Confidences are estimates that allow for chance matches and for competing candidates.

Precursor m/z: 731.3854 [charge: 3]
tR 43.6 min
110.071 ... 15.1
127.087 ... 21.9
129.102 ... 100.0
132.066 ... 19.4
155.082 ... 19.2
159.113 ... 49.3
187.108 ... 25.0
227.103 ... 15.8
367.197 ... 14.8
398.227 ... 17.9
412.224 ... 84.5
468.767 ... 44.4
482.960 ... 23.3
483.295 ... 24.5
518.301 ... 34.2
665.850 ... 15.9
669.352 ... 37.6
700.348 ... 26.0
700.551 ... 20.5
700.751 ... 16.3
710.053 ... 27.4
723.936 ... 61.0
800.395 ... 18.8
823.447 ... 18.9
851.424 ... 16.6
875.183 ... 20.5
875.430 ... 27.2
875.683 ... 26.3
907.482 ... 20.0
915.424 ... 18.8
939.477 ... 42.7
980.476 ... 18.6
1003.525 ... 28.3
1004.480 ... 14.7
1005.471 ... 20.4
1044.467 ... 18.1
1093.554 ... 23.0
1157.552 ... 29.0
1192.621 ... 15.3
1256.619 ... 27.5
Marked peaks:
367.197  y3+
800.395  y7+
915.424  y8+
1044.467  y9+
1157.552  y10+
1256.619  y11+
939.477  y17++
1003.525  y18++
187.108  b2+
823.447  b8+
412.224  b8++
468.767  b9++
518.301  b10++
851.424  y8-CH4SO+
1093.554  y10-CH4SO+
1192.621  y11-CH4SO+
907.482  y17-CH4SO++
669.352  b7-NH3+
159.113  a2+
710.053  precursor-CH4SO+++
110.071  immonium H
Call: SVKAQTAHIVLEDGTKM[Oxidation]KGY (90%)
Modified residues: oxidation on M17
Chemical formula: C95H158N26O31S
Intensity explained: 54%
Cleavages seen: 9 of 19
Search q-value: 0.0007
Taxon: Homo sapiens
Neutral mass: 2191.134 Da
Order taken from the database: S1-V2, A4-H8, G14-M17, K18-Y20

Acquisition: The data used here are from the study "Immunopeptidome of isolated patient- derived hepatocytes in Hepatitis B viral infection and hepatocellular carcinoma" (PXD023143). Organism: Homo sapiens. Sample details: extract: HLA-I bound peptides (immunoprecipitation). A protease was not used on the sample before the peptides were measured. Mass spectrometer Orbitrap Fusion Lumos, fragmentation HCD.